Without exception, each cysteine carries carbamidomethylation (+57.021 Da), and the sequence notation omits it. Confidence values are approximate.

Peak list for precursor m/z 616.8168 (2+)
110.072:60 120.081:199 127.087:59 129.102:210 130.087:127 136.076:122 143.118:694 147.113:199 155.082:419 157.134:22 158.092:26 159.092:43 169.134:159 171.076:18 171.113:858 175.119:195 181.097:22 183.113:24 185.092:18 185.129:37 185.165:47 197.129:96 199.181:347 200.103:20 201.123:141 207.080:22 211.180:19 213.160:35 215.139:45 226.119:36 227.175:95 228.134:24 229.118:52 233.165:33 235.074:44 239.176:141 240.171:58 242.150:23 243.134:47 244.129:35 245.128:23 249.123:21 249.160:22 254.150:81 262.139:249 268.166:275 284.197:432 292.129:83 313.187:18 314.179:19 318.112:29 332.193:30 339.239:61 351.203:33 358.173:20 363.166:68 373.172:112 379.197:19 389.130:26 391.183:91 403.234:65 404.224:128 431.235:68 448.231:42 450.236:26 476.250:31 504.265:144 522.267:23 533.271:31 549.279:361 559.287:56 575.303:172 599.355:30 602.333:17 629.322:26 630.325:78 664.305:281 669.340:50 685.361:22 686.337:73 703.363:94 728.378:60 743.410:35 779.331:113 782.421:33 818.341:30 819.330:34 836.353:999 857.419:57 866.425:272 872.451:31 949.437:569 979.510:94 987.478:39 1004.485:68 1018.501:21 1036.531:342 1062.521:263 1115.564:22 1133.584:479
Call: AVLLGDDTWSR, probability 99%
Modified residues: none | Monoisotopic mass: 1231.6197 Da | Mass error: -0.5 ppm | Intensity explained: 46% | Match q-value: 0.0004 | Precursor neutral mass: 1231.619 Da
What each peak is:
143.118,a2+
158.092,y1-NH3+
159.092,W immonium
171.113,b2+
175.119,y1+
185.165,int(VL-CO)
199.181,int(LL-CO)
213.160,int(VL)
227.175,int(LL)
284.197,b3+
389.130,int(GDDT)
448.231,y3+
549.279,y4+
664.305,y5+
779.331,y6+
818.341,y7-H2O+
819.330,y7-NH3+
836.353,y7+
949.437,y8+
1062.521,y9+

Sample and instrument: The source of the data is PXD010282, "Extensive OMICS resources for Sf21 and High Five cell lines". The study covers Spodoptera frugiperda and Trichoplusia ni. Sample details: strain: Sf21; material: cells; extract: tryptic peptides, high pH reversed-phase prefractionated; method: MaxQuant Andromeda peak list, HCD FTMS. Enzyme: trypsin. Fragment m/z values are singly charged equivalents where a charge could be assigned, and as recorded otherwise.